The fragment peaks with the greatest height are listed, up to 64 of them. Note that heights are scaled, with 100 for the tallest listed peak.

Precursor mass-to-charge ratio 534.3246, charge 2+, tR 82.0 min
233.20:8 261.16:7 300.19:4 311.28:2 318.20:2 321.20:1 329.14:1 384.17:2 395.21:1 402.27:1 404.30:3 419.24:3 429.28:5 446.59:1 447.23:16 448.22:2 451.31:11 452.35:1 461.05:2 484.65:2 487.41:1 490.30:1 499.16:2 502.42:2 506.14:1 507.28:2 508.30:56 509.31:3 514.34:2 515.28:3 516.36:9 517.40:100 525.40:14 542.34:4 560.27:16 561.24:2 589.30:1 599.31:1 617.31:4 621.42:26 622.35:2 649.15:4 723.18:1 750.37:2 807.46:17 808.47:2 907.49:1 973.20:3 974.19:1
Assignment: FIGELGK(tmtpro) (prob. 0.99)
Calculated monoisotopic mass: 1066.6347 Da
Error: -0.1 ppm
Intensity explained: 58%
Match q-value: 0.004
Protein: Eukaryotic translation initiation factor 4 gamma 2 (EIF4G2, P78344)
Location: 213-219
Matched peaks:
* 233.20 = a2
* 261.16 = b2
* 300.19 = b3-H2O
* 404.30 = y5++
* 419.24 = a4
* 429.28 = b4-H2O
* 447.23 = b4
* 448.22 = b4 M+1
* 451.31 = y1
* 452.35 = y1 M+1
* 508.30 = y2
* 509.31 = y2 M+1
* 525.40 = precursor-H2O++
* 542.34 = b5-H2O
* 560.27 = b5
* 561.24 = b5 M+1
* 617.31 = b6
* 621.42 = y3
* 622.35 = y3 M+1
* 750.37 = y4
* 807.46 = y5
* 808.47 = y5 M+1

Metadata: Sample: Homo sapiens. Experimental condition: strain: HEK293; material: streptavidin pulldown of cell lysate; extract: biotinylated proteins (BASU proximity labelling, streptavidin enrichment); mixed conditions: ZIKV sfRNA-BoxB or control RNA motif, Zika virus or mock infection. Peptides were produced with trypsin as the protease. Fragment spectra were generated by CID and measured on Q Exactive HF. The fragment scans are low resolution (about ±0.5 m/z).